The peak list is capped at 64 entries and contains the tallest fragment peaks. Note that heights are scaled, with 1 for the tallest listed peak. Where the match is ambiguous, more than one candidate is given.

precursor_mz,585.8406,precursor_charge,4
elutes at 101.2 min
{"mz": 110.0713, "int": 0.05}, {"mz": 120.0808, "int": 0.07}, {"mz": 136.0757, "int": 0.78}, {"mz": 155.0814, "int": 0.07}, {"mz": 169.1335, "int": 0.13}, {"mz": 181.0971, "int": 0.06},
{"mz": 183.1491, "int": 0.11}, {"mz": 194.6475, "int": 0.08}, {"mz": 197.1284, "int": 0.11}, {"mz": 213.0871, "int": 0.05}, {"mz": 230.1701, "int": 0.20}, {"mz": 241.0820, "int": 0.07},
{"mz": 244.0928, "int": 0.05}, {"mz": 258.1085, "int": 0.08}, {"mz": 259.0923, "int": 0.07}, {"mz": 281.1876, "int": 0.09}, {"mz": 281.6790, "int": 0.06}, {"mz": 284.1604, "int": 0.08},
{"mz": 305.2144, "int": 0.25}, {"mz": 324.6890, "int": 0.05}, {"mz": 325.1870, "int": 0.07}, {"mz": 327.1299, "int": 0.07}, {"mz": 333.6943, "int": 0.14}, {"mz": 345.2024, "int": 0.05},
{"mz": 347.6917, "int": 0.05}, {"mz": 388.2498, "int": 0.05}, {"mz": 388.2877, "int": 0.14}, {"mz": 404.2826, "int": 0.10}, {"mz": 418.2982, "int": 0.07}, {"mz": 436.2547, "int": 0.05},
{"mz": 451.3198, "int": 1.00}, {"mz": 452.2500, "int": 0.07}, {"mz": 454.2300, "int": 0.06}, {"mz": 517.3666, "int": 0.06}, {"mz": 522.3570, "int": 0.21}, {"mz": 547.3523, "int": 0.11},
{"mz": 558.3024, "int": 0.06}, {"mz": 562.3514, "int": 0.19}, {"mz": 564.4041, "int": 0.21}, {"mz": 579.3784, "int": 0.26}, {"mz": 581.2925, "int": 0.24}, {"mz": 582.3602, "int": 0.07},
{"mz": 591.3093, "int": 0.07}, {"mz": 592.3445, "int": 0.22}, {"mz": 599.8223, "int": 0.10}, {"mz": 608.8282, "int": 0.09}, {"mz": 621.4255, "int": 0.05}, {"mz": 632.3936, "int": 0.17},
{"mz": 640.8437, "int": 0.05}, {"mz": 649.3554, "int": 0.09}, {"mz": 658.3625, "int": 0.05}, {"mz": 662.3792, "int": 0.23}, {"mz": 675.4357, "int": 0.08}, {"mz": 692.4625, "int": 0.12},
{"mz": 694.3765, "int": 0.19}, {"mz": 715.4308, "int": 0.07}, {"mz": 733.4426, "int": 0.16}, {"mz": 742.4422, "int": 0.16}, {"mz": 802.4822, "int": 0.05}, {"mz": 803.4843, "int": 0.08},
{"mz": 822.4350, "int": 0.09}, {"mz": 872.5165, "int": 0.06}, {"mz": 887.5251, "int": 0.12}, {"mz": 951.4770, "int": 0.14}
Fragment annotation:
136.0757  Imm-Y
281.6790  y2-17^2+
305.2144  cleaved tag
325.1870  int. PLN
451.3198  y1
454.2300  int. PLNE
547.3523  b2
558.3024  b7^2+
562.3514  y2-17
579.3784  y2
599.8223  b8-18^2+
608.8282  b8^2+
649.3554  b9-18^2+
658.3625  b9^2+
662.3792  b3
742.4422  y3
872.5165  b5
Plausible peptides:
* NK[TMTpro]DPLNETVVALYQK[TMTpro] (99%)
Modified residues: a TMTpro tag on K2 and a TMTpro tag on K15; Error: -0.6 ppm; Matched intensity: 44%; Bond coverage: 9 of 14; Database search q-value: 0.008; Protein match: Myosin-6 (MYH6, P13533); Protein's organism: Homo sapiens; Measured neutral mass: 2339.333 Da

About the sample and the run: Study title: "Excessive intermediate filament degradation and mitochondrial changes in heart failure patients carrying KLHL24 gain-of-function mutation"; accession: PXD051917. Source organism: Homo sapiens. Digestion protease: trypsin. Run on Orbitrap Exploris 480, fragmented with HCD.